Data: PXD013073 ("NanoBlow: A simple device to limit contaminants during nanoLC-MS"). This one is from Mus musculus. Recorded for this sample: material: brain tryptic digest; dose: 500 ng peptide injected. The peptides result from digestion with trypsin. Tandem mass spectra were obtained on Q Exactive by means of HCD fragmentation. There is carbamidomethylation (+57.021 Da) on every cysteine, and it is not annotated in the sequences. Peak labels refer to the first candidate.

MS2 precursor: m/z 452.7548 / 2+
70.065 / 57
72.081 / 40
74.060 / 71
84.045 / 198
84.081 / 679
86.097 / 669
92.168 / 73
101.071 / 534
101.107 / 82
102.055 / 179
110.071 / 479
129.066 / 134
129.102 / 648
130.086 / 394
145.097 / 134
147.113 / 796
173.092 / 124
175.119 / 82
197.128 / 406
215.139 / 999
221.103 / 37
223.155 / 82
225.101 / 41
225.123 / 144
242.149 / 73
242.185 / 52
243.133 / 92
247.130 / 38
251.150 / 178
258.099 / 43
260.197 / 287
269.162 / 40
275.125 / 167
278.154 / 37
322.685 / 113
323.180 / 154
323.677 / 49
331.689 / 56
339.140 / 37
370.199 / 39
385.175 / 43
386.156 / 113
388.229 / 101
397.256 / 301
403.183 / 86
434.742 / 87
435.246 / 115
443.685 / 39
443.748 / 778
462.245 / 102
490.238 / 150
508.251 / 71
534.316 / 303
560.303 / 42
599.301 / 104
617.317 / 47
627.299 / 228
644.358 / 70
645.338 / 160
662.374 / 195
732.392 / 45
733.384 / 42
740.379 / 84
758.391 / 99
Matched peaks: y1 = 147.113; y2 = 260.197; y3 = 397.256; y4 = 534.316; y5 = 662.374; y5^2 = 331.689; y6^2 = 388.229; b2 = 243.133; b4 = 508.251; b6 = 758.391; y1-H2O = 129.102; y1-NH3 = 130.086; y2-H2O = 242.185; y5-NH3 = 645.338; y5-NH3^2 = 323.180; b2-H2O = 225.123; b4-H2O = 490.238; b5-H2O = 627.299; b6-H2O = 740.379; a1 = 102.055; a2 = 215.139; parent-H2O^2 = 443.748; internal-HL-CO = 223.155; internal-IQ = 242.149; internal-HH-CO = 247.130; internal-HL = 251.150; internal-HH = 275.125; internal-QHH = 403.183; Imm-E-H2O = 84.045; Imm-K-NH3 = 84.081; Imm-L/I = 86.097; Imm-Q = 101.071; Imm-K = 101.107; Imm-H = 110.071
What it could be: {"EIQHHLK": "99%"}
Mods: none; Molecular formula: C40H65N13O11; Explained intensity: 80%; Bonds covered: 6 of 6; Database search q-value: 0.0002; Order not fixed by the main ion series: none